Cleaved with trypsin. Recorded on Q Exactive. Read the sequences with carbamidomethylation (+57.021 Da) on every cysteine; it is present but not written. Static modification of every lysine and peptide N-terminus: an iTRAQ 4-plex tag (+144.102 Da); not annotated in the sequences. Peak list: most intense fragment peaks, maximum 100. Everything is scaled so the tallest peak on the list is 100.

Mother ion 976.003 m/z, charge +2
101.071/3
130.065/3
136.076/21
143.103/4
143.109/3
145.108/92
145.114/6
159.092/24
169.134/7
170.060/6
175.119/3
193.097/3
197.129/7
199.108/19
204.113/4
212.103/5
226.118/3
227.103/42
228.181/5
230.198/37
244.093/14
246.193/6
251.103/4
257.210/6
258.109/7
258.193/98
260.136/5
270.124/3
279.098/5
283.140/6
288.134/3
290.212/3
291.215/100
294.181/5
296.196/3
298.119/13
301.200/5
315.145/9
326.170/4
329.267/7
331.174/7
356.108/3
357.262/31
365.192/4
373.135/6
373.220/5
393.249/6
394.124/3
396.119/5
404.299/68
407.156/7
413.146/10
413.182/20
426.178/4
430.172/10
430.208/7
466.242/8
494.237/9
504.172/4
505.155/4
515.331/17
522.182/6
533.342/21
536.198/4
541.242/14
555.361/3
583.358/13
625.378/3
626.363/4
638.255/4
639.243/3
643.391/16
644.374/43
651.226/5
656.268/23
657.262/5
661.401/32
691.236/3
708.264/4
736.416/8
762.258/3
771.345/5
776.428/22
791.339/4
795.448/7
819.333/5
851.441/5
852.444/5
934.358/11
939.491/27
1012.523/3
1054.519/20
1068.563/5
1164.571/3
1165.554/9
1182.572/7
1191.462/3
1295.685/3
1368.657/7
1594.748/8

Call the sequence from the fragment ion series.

From precursor m/z 976.003 and charge 2+, the neutral mass comes to 1949.991 Da.

Reading from the C-terminal end, the y series starts at water plus a proton (19.018):
y1 291.215: +272.197 = K(+144.10)
y2 404.299: +113.084 = L/I
y3 533.342: +129.043 = E
y4 661.401: +128.059 = Q
y5 776.428: +115.027 = D
y6 939.491: +163.063 = Y
y7 1054.519: +115.028 = D
y8 1182.572: +128.053 = Q
y9 1368.657: +186.085 = W
y11 1594.748: +226.091 = a gap consistent with E + P
Going from the last y ion to the whole peptide (MH+): 356.25 = a gap consistent with L/I + V, after taking off the terminal +144.10

Stepping through the b ions from the N-terminus, beginning from a proton (1.007):
b1 258.193: +257.186 = L/I with the terminal +144.10
b2 357.262: +99.069 = V
b4 583.358: +226.096 = a gap consistent with E + P
b ion 1012.523: +429.165 = an unresolved gap

Sequence with mass gaps: LV<226.096>WQDYDQELK. Read L as L or I.

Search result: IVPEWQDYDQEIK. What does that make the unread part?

PE weighs 226.095, for the gap of 226.096.
The whole peptide comes to 1949.998 Da, against 1949.991 measured.

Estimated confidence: 99%
Annotated peaks: 291.215 y1, 404.299 y2, 533.342 y3, 661.401 y4, 776.428 y5, 939.491 y6, 1054.519 y7, 1182.572 y8, 1368.657 y9, 1594.748 y11, 258.193 b1, 357.262 b2, 583.358 b4, 1012.523 b7, 515.331 y3-H2O, 643.391 y4-H2O, 644.374 y4-NH3, 1164.571 y8-H2O, 1165.554 y8-NH3, 230.198 a1, 329.267 a2, 555.361 a4, 169.134 int(VP-CO), 197.129 int(VP), 199.108 int(PE-CO), 227.103 int(PE), 244.093 int(QD), 251.103 int(DY-CO), 258.109 int(QE), 279.098 int(DY), 315.145 int(WQ), 326.170 int(VPE), 373.135 int(DQE), 394.124 int(DYD), 407.156 int(QDY), 413.182 int(PEW), 430.172 int(WQD), 522.182 int(QDYD), 536.198 int(YDQE), 541.242 int(PEWQ), 656.268 int(PEWQD), 819.333 int(PEWQDY), 101.071 Q immonium, 136.076 Y immonium, 159.092 W immonium, 145.108 whole tag